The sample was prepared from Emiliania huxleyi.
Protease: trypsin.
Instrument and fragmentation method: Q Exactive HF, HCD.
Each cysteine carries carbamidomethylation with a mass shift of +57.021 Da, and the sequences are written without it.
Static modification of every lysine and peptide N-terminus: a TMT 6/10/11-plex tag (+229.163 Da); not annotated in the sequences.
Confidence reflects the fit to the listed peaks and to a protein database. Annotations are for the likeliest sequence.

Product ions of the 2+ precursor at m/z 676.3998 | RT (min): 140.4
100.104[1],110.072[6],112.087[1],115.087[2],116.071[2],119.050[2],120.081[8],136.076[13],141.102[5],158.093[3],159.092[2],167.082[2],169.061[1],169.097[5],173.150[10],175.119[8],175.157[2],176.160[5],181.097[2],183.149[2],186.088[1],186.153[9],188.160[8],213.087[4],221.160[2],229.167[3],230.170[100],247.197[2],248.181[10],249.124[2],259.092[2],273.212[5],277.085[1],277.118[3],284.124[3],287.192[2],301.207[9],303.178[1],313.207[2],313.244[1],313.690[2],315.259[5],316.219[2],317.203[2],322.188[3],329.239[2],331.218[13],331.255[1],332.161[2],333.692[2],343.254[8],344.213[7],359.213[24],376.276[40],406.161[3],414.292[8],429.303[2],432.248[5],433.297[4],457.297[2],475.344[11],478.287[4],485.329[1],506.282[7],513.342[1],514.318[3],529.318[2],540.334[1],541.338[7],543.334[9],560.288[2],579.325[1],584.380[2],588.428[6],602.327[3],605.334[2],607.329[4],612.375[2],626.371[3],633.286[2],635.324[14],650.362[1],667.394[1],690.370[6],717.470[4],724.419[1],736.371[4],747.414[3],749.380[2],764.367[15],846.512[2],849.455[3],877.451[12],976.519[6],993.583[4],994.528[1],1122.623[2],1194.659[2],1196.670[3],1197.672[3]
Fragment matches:
- 376.276: y1 +K
- 475.344: y2 +V
- 588.428: y3 +L
- 717.470: y4 +E
- 846.512: y5 +E
- 993.583: y6 +F
- 359.213: b1 +E
- 506.282: b2 +F
- 635.324: b3 +E
- 764.367: b4 +E
- 877.451: b5 +L
- 976.519: b6 +V
- 331.218: a1
- 478.287: a2
- 607.329: a3
- 736.371: a4
- 849.455: a5
- 667.394: precursor-H2O 2+
- 406.161: internal FEE
- 120.081: imm F
- 230.170: cleaved tag
Peptide matches:
  EFEELVK - 99%
Modifications: only the fixed ones
Calculated monoisotopic mass: 1350.7801 Da
Share of listed intensity explained: 52%
Bond coverage: 6 of 6
Observed mass: 1350.785 Da
Probably co-isolated: LAEM[Oxidation]PADSGYPAYLGAR/3 at m/z 676.34, with y1 175.119, y3 303.178, b2 414.292, b3 543.334, y5 579.325, y6 650.362, b4 690.370, y7 747.414